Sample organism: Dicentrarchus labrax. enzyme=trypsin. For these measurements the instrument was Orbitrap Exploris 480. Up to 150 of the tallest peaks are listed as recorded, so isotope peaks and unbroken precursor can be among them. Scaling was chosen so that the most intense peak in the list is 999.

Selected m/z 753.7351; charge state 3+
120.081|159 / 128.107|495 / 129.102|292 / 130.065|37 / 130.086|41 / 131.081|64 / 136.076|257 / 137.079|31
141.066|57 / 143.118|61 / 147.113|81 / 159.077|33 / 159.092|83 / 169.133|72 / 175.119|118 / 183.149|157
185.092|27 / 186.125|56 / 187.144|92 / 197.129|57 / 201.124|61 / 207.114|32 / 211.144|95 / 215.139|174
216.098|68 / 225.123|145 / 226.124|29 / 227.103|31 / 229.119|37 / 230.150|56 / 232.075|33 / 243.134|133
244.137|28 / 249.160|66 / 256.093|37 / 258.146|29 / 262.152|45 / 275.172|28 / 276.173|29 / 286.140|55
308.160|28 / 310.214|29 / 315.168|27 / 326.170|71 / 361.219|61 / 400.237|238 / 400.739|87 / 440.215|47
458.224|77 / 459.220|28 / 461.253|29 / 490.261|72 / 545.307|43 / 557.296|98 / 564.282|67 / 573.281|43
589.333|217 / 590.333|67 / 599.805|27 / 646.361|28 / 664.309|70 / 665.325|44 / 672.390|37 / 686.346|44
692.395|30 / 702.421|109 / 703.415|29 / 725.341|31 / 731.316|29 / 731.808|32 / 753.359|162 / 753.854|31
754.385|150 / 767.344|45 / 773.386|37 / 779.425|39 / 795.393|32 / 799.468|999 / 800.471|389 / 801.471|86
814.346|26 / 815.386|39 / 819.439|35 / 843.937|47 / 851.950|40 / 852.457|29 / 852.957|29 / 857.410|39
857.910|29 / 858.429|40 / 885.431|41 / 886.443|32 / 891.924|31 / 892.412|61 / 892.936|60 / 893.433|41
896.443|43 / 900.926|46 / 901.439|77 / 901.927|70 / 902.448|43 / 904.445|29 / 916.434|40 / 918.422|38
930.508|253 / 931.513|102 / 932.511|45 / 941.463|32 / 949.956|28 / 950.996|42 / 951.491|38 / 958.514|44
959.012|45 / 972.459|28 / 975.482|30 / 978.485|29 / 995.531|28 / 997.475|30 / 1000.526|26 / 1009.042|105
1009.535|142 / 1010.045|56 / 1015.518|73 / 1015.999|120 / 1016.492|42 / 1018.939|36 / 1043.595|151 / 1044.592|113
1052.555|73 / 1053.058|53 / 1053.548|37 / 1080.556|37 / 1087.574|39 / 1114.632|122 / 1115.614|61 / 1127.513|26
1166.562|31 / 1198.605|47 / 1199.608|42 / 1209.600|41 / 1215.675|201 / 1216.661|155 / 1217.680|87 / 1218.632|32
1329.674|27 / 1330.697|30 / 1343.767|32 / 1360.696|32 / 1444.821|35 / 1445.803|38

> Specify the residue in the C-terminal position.
Residue: arginine (R).

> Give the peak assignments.
y1 175.119
y3 361.219
y4 490.261
y5 589.333
y6 702.421
y7 799.468
y7²⁺ 400.237
y8 930.508
y9 1043.595
y10 1114.632
y11 1215.675
y12 1343.767
y12²⁺ 672.390
y13 1444.821
y15²⁺ 851.950
y17²⁺ 958.514
y18²⁺ 1009.042
y19²⁺ 1052.555
b2 243.134
b4 458.224
b5 557.296
b6 686.346
b7 815.386
b8 916.434
b10²⁺ 573.281
b12 1329.674
y18-NH3²⁺ 1000.526
b2-H2O 225.123
b3-H2O 326.170
b4-H2O 440.215
b10-H2O²⁺ 564.282
b11-H2O 1198.605
b11-H2O²⁺ 599.805
b17-NH3²⁺ 941.463
a1 128.107
a2 215.139
PI-CO internal 183.149
VE-CO internal 201.124
PI internal 211.144
TN internal 216.098
VE internal 229.119
TK internal 230.150
PIV internal 310.214
TNV internal 315.168
b2-H2O iso1 226.124
b2 iso1 244.137
y7²⁺ iso1 400.739
y5 iso1 590.333
y7 iso1 800.471
y7 iso2 801.471
y15²⁺ iso1 852.457
y15²⁺ iso2 852.957
y8 iso1 931.513
y8 iso2 932.511
y17²⁺ iso1 959.012
y18²⁺ iso1 1009.535
y18²⁺ iso2 1010.045
y9 iso1 1044.592
y19²⁺ iso1 1053.058
b11-H2O iso1 1199.608

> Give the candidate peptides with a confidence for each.
- [Acetyl]-ISTNVEETKTALMPIVESVR (90%)